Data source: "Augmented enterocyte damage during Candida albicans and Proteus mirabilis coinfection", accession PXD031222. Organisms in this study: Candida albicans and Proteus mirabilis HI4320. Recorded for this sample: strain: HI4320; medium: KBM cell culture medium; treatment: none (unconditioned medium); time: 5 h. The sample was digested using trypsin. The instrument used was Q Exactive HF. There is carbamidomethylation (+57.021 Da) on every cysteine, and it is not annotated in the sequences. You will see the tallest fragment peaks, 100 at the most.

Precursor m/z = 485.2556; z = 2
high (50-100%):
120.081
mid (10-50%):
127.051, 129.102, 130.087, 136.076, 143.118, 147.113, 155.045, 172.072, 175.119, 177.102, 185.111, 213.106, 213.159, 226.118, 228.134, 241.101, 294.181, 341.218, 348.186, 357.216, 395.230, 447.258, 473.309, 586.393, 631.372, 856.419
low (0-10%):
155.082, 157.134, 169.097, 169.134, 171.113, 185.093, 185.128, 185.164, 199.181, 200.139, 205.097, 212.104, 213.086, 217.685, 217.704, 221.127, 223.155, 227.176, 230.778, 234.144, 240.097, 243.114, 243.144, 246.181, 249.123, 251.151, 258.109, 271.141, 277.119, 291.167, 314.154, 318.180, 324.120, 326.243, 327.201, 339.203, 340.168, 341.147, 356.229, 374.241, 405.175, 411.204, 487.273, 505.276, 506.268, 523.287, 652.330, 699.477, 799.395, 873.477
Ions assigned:
147.113: y1 +K
294.181: y2 +F
395.230: y3 +T
523.287: y4 +Q
652.330: y5 +E
799.395: y6 +F
856.419: y7 +G
171.113: b2 +LG
318.180: b3 +F
129.102: y1-H2O
130.087: y1-NH3
505.276: y4-H2O
143.118: a2
405.175: int. FEQ
120.081: immonium F
Candidate peptides:
1. LGFEQTFK (0.99)
Mods: none
Precursor error: -0.1 ppm
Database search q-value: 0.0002
Taxon: Proteus mirabilis
Observed mass: 968.497 Da
Peptide ends: one end was not made by the enzyme
Stretches of unproven order: none